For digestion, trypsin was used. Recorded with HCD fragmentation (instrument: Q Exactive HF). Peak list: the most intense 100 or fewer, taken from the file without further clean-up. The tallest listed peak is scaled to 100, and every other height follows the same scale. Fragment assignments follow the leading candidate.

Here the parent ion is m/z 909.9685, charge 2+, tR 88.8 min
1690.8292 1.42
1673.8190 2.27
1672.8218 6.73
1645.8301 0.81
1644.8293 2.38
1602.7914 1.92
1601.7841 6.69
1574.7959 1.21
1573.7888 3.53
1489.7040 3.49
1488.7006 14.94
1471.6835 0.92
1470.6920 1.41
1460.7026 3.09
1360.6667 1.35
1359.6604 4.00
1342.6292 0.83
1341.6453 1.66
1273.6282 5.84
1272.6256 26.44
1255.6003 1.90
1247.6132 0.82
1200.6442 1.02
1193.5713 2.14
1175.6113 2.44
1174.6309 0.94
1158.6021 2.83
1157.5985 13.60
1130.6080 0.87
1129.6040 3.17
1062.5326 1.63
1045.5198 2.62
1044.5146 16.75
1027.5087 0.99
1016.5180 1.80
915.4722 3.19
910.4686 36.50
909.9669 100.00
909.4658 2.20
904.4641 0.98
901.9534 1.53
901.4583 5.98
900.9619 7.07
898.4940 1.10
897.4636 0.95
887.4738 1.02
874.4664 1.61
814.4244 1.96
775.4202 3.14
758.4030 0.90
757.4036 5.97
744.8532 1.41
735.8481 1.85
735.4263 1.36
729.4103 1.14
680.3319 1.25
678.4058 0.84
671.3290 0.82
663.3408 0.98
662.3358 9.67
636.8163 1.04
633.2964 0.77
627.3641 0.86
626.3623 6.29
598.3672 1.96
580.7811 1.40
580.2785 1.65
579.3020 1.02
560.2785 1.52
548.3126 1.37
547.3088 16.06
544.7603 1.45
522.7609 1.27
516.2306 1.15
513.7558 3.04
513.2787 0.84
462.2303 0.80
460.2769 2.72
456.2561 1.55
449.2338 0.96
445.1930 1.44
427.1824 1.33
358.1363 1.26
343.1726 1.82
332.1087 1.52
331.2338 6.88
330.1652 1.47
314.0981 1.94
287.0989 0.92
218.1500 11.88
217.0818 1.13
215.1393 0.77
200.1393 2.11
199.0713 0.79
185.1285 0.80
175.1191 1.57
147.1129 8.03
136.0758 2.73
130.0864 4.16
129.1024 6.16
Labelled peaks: 147.1129 -> y1 +K, 218.1500 -> y2 +A, 331.2338 -> y3 +L, 460.2769 -> y4 +E, 547.3088 -> y5 +S, 662.3358 -> y6 +N[+0.9840], 775.4202 -> y7 +L, 904.4641 -> y8 +E, 1062.5326 -> y10 +GT, 1193.5713 -> y11 +M, 343.1726 -> b3 +RGE, 456.2561 -> b4 +L, 513.2787 -> b5 +G, 626.3623 -> b6 +I, 757.4036 -> b7 +M, 814.4244 -> b8 +G, 915.4722 -> b9 +T, 1044.5146 -> b10 +E, 522.7609 -> b10²⁺, 1157.5985 -> b11 +L, 579.3020 -> b11²⁺, 1272.6256 -> b12 +N[+0.9840], 636.8163 -> b12²⁺, 1359.6604 -> b13 +S, 680.3319 -> b13²⁺, 1488.7006 -> b14 +E, 744.8532 -> b14²⁺, 1601.7841 -> b15 +L, 1672.8218 -> b16 +A, 129.1024 -> y1-H2O, 130.0864 -> y1-NH3, 200.1393 -> y2-H2O, 1644.8293 -> y16-H2O, 897.4636 -> b9-H2O, 449.2338 -> b9-H2O²⁺, 513.7558 -> b10-H2O²⁺, 1255.6003 -> b12-NH3, 1341.6453 -> b13-H2O, 1342.6292 -> b13-NH3, 671.3290 -> b13-H2O²⁺, 1470.6920 -> b14-H2O, 735.8481 -> b14-H2O²⁺, 598.3672 -> a6, 729.4103 -> a7, 887.4738 -> a9, 1016.5180 -> a10, 1129.6040 -> a11, 1460.7026 -> a14, 1573.7888 -> a15, 900.9619 -> parent-H2O²⁺, 909.9669 -> parent²⁺, 185.1285 -> int LA, 199.0713 -> int SE-H2O, 217.0818 -> int SE, 314.0981 -> int N[+0.9840]SE-H2O, 330.1652 -> int SEL, 332.1087 -> int N[+0.9840]SE, 445.1930 -> int ELN[+0.9840]S, 548.3126 -> y5 iso1, 627.3641 -> b6 iso1, 663.3408 -> y6 iso1, 758.4030 -> b7 iso1, 901.4583 -> parent-H2O²⁺ iso1, 901.9534 -> parent-H2O²⁺ iso2, 910.4686 -> parent²⁺ iso1, 1045.5198 -> b10 iso1, 1130.6080 -> a11 iso1, 1158.6021 -> b11 iso1, 1273.6282 -> b12 iso1, 1360.6667 -> b13 iso1, 1471.6835 -> b14-H2O iso1, 1489.7040 -> b14 iso1, 1574.7959 -> a15 iso1, 1602.7914 -> b15 iso1, 1645.8301 -> y16-H2O iso1, 1673.8190 -> b16 iso1
Potential peptides: {"RGELGIMGTELN[+0.9840]SELAK": "99%"}
Monoisotopic mass: 1817.9193 Da
Measured neutral mass: 1817.922 Da